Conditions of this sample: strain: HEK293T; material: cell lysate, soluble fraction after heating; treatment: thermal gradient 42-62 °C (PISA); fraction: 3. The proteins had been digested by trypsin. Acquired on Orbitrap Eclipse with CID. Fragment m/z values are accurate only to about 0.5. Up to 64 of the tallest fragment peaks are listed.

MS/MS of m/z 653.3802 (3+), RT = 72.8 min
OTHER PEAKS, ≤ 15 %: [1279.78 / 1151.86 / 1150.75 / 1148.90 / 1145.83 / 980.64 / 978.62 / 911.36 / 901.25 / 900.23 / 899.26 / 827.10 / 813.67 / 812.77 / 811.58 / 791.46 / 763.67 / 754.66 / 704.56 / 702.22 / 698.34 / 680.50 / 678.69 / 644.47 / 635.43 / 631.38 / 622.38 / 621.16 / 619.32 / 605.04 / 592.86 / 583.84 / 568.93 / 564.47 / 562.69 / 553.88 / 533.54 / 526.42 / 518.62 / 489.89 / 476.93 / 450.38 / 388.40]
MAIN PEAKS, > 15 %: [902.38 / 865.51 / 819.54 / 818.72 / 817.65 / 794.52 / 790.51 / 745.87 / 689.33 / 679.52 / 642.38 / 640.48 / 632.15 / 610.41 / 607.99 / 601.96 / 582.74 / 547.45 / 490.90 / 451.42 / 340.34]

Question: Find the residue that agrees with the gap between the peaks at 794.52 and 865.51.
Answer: For a gap of 70.99, the match is alanine (A), with residue mass 71.04.

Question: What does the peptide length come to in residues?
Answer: Number of residues: 12.

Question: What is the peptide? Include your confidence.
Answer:
1) AAEK[TMTpro]LYLADPMK[TMTpro] [0.99]

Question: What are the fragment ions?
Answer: 679.52 = y3, 817.65 = b5, 451.42 = y1, 640.48 = b9^2+, 582.74 = b8^2+, 547.45 = b7^2+, 794.52 = y4, 689.33 = b10^2+, 865.51 = y5, 340.34 = y3^2+, 490.90 = b6^2+, 754.66 = b11^2+, 564.47 = y2-H2O, 978.62 = y6, 704.56 = b4, 680.50 = y3 isotope, 980.64 = b6, 1279.78 = b9, 489.89 = y6^2+

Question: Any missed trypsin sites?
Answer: Total missed: 1 (after K4).

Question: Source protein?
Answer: Signal recognition particle 9 kDa protein (SRP9, P49458), residues 13 to 24.

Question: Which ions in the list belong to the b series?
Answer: b4, b5, b6, b7, b8, b9, b10 and b11.